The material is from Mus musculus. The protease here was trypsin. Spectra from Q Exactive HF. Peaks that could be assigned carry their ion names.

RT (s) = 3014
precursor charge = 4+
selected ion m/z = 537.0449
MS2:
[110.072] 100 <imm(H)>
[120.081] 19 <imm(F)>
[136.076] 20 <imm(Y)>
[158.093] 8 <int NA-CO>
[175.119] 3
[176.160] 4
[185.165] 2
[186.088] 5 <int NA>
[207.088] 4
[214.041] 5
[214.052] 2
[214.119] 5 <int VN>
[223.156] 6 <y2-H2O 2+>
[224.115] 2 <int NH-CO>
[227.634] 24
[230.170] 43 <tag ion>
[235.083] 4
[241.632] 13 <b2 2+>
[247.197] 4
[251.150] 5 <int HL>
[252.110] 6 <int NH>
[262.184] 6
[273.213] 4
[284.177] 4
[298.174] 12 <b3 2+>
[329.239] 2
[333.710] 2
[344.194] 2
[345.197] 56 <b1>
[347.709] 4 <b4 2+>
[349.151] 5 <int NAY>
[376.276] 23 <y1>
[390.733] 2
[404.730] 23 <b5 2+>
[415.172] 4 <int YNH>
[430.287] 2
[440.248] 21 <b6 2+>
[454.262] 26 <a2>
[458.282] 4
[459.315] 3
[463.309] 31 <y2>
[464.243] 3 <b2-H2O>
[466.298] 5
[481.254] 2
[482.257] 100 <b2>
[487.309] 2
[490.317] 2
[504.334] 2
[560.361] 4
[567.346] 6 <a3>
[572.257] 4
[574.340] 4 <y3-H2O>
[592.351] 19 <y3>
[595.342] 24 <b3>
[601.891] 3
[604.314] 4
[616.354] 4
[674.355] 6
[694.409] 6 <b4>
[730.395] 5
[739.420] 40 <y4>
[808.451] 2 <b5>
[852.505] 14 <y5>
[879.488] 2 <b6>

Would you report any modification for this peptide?
Yes, it is modified: a TMT 6/10/11-plex tag on the N-terminus and a TMT 6/10/11-plex tag on K14.

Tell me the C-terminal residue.
Lysine (K)

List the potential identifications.
1. (+229.16)-DHLVNAYNHLFESK(+229.16), 99%

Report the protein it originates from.
Peptidyl-prolyl cis-trans isomerase FKBP3 (Fkbp3, Q62446), residues 57 to 70.

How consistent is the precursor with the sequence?
Calculated m/z 537.0428 implies an error of +3.9 ppm.